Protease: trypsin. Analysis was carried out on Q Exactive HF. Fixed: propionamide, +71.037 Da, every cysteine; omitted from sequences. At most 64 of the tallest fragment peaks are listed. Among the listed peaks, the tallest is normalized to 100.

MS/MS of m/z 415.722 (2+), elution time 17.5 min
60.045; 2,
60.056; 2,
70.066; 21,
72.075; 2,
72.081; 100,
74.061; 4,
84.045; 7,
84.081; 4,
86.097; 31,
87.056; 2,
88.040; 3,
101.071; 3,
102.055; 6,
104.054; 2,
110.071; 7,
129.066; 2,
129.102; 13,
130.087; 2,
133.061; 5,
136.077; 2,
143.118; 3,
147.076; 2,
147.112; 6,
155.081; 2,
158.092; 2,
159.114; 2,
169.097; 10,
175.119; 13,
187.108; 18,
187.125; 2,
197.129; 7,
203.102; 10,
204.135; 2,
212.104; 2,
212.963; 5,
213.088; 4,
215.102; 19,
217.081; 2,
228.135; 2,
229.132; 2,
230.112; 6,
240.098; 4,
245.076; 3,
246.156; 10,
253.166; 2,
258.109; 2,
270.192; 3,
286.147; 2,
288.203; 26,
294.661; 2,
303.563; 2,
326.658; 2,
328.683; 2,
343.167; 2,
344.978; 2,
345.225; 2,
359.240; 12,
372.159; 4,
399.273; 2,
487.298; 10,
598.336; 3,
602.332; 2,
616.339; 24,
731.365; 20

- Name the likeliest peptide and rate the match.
  VDEQLAR
Confidence: 99%
Other contenders: nothing close

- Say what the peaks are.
  - 72.081: imm(V)
- 84.045: imm(E-H2O)
- 86.097: imm(L/I)
- 88.040: imm(D)
- 101.071: imm(Q)
- 102.055: imm(E)
- 158.092: y1-NH3
- 175.119: y1
- 187.108: a2
- 215.102: b2
- 217.081: internal DE-CO
- 229.132: y2-NH3
- 230.112: internal EQ-CO
- 240.098: internal EQ-H2O
- 245.076: internal DE
- 246.156: y2
- 258.109: internal EQ
- 359.240: y3
- 487.298: y4
- 616.339: y5
- 731.365: y6

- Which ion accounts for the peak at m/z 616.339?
  m/z 616.339 is assigned as y5, that is, the last 5 residues (EQLAR), charge 1+.

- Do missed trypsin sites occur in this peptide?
  Missed cleavages: none.

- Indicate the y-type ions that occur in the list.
  y1, y2, y3, y4, y5 and y6.

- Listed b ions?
  b2.